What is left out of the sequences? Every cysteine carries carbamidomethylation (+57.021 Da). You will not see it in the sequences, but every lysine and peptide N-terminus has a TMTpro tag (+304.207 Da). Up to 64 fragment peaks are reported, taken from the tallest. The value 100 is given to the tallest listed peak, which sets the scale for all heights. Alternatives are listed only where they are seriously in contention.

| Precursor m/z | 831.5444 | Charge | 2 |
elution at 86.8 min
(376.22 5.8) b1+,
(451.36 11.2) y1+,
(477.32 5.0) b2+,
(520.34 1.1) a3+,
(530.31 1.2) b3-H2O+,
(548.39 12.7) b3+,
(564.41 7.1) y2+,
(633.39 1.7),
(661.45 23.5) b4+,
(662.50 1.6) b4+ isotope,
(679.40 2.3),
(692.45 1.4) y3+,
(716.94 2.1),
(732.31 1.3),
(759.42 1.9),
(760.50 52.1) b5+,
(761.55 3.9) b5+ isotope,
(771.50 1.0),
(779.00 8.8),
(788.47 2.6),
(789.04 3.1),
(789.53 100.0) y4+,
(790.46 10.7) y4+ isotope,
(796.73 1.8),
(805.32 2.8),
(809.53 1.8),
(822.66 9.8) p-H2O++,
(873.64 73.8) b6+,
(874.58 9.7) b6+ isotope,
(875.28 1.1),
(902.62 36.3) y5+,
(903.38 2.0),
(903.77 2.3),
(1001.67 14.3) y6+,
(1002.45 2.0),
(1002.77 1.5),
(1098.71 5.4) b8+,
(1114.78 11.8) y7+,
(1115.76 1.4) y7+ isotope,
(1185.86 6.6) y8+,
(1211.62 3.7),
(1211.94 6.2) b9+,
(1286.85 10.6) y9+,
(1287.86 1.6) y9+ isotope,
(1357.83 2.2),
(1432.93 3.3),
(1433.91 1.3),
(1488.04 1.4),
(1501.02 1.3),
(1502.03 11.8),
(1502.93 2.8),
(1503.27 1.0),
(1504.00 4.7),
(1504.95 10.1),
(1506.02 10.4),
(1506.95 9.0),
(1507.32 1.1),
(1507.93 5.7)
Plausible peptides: {"ATALVLPQLK": 0.99}
Mods: only the fixed ones | Precursor mass error: +0.3 ppm | Share of listed intensity explained: 79% | Bond coverage: 9 of 9 | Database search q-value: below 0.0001

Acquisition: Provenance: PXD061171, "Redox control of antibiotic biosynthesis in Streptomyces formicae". Sample origin: Streptomyces formicae. The enzyme used for digestion was trypsin. The spectra come from Orbitrap Eclipse, and fragmentation was by CID. Fragment tolerance: 0.5 m/z.